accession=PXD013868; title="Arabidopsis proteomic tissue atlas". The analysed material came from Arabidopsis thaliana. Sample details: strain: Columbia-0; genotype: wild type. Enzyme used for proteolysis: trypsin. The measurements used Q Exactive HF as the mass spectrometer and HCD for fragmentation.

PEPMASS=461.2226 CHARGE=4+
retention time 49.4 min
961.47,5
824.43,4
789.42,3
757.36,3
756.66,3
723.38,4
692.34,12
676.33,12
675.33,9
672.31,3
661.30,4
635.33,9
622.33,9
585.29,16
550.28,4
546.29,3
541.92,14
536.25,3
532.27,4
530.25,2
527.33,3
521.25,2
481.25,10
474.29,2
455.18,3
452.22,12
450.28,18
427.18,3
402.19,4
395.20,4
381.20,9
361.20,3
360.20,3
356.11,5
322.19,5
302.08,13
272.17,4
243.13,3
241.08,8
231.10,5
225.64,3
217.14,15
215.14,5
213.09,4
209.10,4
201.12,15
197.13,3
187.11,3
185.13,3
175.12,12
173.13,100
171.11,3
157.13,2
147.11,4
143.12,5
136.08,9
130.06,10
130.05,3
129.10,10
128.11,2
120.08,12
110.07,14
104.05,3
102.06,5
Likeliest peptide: SLEEDVAHHTTGDFRK
Probability correct: 0.99
Alternatives: none in contention
Mods: none
Formula: C78H120N24O28
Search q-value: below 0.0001
Protein's organism: Arabidopsis thaliana
Residues whose order the peaks leave open: S1-L2, D5-V6, A7-H8, G12-D13, F14-R15
Fragment matches: imm(E) = 102.06; imm(H) = 110.07; imm(F) = 120.08; y1-18 = 129.10; int VA-28 = 143.12; y1 = 147.11; int VA = 171.11; a2 = 173.13; b2 = 201.12; int AH = 209.10; int LE-28 = 215.14; y3^2 = 225.64; int LE = 243.13; y3 = 450.28; y8^2 = 481.25; y10^2 = 585.29; y5 = 622.33; y12^2 = 692.34; y6 = 723.38; y7 = 824.43